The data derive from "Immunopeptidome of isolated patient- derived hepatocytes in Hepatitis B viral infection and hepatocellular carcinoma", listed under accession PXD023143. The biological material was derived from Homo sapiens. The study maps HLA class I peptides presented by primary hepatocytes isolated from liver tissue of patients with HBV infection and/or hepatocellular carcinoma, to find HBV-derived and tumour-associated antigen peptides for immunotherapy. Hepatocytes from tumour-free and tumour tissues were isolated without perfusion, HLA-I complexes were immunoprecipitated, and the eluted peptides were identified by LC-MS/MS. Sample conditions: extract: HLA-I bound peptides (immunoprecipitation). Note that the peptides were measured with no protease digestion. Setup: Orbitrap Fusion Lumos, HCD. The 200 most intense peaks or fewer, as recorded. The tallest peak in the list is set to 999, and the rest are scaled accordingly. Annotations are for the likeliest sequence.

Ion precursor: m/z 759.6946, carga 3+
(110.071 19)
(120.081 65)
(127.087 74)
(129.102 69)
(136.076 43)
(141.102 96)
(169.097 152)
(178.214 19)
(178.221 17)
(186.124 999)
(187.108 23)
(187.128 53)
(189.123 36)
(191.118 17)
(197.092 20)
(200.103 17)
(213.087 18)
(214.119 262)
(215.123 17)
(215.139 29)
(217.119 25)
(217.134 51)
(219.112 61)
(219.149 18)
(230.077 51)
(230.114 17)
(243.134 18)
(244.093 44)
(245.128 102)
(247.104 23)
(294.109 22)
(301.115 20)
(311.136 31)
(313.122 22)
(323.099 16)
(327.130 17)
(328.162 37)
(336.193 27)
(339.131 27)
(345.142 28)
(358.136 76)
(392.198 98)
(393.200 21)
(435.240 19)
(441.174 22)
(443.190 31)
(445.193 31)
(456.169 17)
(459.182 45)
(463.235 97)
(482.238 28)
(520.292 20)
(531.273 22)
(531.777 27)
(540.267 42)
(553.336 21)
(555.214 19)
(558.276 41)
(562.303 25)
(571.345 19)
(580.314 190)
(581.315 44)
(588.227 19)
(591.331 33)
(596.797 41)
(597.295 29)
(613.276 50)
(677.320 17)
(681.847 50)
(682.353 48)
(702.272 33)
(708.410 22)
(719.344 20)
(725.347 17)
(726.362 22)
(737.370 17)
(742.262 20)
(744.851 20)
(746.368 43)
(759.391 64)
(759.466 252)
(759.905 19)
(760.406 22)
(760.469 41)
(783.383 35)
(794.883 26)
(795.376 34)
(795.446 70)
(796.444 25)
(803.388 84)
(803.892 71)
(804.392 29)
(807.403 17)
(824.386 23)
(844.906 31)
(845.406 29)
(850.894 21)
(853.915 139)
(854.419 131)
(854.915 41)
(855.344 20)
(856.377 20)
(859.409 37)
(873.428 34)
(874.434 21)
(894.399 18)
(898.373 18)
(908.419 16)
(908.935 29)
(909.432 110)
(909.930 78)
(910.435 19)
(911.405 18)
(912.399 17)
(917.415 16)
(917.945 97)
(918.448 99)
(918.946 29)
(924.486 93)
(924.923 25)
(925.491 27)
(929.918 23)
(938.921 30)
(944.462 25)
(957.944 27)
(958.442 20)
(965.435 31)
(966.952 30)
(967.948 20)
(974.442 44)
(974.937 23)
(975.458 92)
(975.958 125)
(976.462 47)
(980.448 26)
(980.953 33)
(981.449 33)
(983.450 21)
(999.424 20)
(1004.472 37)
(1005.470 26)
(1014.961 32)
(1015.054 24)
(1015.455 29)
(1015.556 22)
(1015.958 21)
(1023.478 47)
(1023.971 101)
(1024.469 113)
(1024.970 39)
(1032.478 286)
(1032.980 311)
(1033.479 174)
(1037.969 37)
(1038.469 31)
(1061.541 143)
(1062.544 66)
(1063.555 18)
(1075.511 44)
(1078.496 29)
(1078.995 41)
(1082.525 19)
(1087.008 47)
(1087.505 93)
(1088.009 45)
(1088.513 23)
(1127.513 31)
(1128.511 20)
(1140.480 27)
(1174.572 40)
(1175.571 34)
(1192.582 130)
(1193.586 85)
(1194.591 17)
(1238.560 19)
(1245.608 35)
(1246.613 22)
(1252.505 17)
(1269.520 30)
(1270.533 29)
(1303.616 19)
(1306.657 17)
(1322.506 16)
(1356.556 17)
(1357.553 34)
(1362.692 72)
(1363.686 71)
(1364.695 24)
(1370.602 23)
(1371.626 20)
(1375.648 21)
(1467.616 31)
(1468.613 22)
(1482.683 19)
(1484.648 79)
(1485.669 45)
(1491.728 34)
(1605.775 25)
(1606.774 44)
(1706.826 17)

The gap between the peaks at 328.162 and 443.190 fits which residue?
That is a gap of 115.028, so it matches aspartate (D) (residue mass 115.027).

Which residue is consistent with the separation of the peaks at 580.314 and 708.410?
The peaks are 128.096 apart, matching lysine (K) with residue mass 128.095.

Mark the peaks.
186.12 = a_2, 1032.98 = y_18++ M+1, 1032.48 = y_18++, 214.12 = b_2, 580.31 = y_5, 1033.48 = y_18++ M+2, 1061.54 = y_9, 853.92 = y_15++, 854.42 = y_15++ M+1, 1192.58 = y_10, 975.96 = y_17++ M+1, 1024.47 = y_18-NH3++ M+1, 909.43 = y_16-NH3++, 245.13 = int. PF, 1023.97 = y_18-NH3++, 918.45 = y_16++ M+1, 392.20 = int. PFF, 463.24 = int. PFFA, 917.95 = y_16++, 924.49 = y_8, 975.46 = y_17++, 1193.59 = y_10 M+1, 803.39 = y_14++, 909.93 = y_16-NH3++ M+1, 358.14 = int. NDQ, 1362.69 = y_12, 1363.69 = y_12 M+1, 803.89 = y_14++ M+1, 795.45 = y_7, 1062.54 = y_9 M+1, 120.08 = imm(F), 219.11 = int. FA, 187.13 = a_2 M+1, 230.08 = int. ND, 217.13 = int. PF-CO, 681.85 = y_12++, 682.35 = y_12++ M+1, 976.46 = y_17++ M+2, 1023.48 = y_18-H2O++, 459.18 = int. NDQT, 1606.77 = y_14 M+1, 244.09 = int. DQ, 581.32 = y_5 M+1, 746.37 = y_13++, 596.80 = y_10++, 854.92 = y_15++ M+2, 1174.57 = y_10-H2O, 1024.97 = y_18-NH3++ M+2, 328.16 = b_3, 189.12 = y_2, 1175.57 = y_10-H2O M+1, 1491.73 = y_13, 844.91 = y_15-H2O++, 311.14 = b_3-NH3, 443.19 = b_4, 966.95 = y_17-NH3++, 845.41 = y_15-H2O++ M+1, 804.39 = y_14++ M+2, 597.30 = y_10++ M+1, 908.94 = y_16-H2O++, 918.95 = y_16++ M+2, 345.14 = int. DQT, 482.24 = int. HESK, 336.19 = y_3, 531.78 = y_9++ M+1, 925.49 = y_8 M+1, 794.88 = y_14-NH3++, 1605.78 = y_14, 796.44 = y_7 M+1, 1364.70 = y_12 M+2, 708.41 = y_6, 531.27 = y_9++, 393.20 = int. PFF M+1, 520.29 = int. KPFF, 197.09 = b_2-NH3, 301.12 = int. NEG, 910.44 = y_16-NH3++ M+2, 110.07 = imm(H), 1063.56 = y_9 M+2, 1194.59 = y_10 M+2, 737.37 = y_13-H2O++, 1706.83 = y_15, 191.12 = int. FA-CO, 327.13 = int. DQT-H2O, 215.12 = b_2 M+1, 230.11 = int. QT

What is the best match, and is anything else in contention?
NVNDQTNEGIMHESKPFFAV
Estimated probability: 0.99

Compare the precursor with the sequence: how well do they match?
Theoretical m/z 759.6917; mass error +3.9 ppm.